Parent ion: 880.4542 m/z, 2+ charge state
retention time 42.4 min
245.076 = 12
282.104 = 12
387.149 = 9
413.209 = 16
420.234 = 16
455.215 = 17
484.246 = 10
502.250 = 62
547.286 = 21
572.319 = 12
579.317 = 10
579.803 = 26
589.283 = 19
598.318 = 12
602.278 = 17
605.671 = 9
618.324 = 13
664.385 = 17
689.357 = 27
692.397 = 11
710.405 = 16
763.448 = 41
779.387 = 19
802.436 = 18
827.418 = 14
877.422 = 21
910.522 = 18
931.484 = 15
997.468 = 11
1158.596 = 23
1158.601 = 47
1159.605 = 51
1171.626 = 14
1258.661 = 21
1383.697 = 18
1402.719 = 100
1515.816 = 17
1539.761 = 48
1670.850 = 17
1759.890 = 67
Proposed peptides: {"IGAVHSVVFGGFSPDSIA": "fairly confident, 90%"}
Theoretical neutral mass: 1758.8941 Da
Mass error: -0.1 ppm
Share of listed intensity explained: 32%
Precursor neutral mass: 1758.894 Da
Termini: one end was not made by the enzyme
Stretches of unproven order: I1-V7, G10-F12, P14-S16
Ions assigned: {"y5+": 502.25, "b16-H2O+": 1539.76, "b8+": 763.45, "b13+": 1258.66, "b16++": 779.39, "y6+": 589.28, "b9+": 910.52, "b7+": 664.39, "b17+": 1670.85, "b12+": 1171.63, "y10+": 997.47, "y5-H2O+": 484.25, "int. SPDS": 387.15}

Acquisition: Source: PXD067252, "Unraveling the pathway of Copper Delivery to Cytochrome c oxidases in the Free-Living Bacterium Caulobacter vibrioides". Material from Caulobacter vibrioides NA1000 was analysed. Conditions of this sample: strain: NA1000; material: whole cells. Proteolysis: trypsin. Analysis was carried out on timsTOF Pro.